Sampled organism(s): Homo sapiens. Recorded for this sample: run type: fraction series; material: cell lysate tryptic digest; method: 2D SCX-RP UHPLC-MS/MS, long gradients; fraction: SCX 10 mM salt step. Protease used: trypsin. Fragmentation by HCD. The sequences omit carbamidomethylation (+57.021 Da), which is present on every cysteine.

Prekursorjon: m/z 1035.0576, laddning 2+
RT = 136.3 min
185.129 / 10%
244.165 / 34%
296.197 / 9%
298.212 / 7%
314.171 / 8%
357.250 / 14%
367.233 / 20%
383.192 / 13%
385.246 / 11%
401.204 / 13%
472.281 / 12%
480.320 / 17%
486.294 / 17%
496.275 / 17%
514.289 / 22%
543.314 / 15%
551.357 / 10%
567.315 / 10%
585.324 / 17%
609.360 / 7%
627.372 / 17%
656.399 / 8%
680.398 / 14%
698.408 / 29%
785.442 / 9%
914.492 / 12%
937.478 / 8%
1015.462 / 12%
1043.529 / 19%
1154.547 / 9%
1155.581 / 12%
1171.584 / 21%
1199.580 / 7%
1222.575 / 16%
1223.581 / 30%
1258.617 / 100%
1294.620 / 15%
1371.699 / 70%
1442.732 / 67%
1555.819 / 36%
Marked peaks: 244.165: y(2) +PK | 357.250: y(3) +L | 472.281: y(4) +D | 543.314: y(5) +A | 656.399: y(6) +L | 785.442: y(7) +E | 914.492: y(8) +E | 1043.529: y(9) +Q(+0.98) | 1171.584: y(10) +Q | 1258.617: y(11) +S | 1371.699: y(12) +L | 1442.732: y(13) +A | 1555.819: y(14) +L | 185.129: b(2) +LA | 314.171: b(3) +E | 401.204: b(4) +S | 514.289: b(5) +L | 627.372: b(6) +L | 698.408: b(7) +A | 383.192: b(4)-18 | 496.275: b(5)-18 | 609.360: b(6)-18 | 680.398: b(7)-18 | 486.294: a(5) | 298.212: int(LLA) | 385.246: int(SLLA)
Likeliest peptide: LAESLLALSQQ(+0.98)EELADLPK [confident, 98%]
PTMs: deamidation on Q11
Formula: C91H153N21O33
Error: +3.2 ppm
Precursor neutral mass: 2068.101 Da
Residues the ladder does not order: L1-A2, P18-K19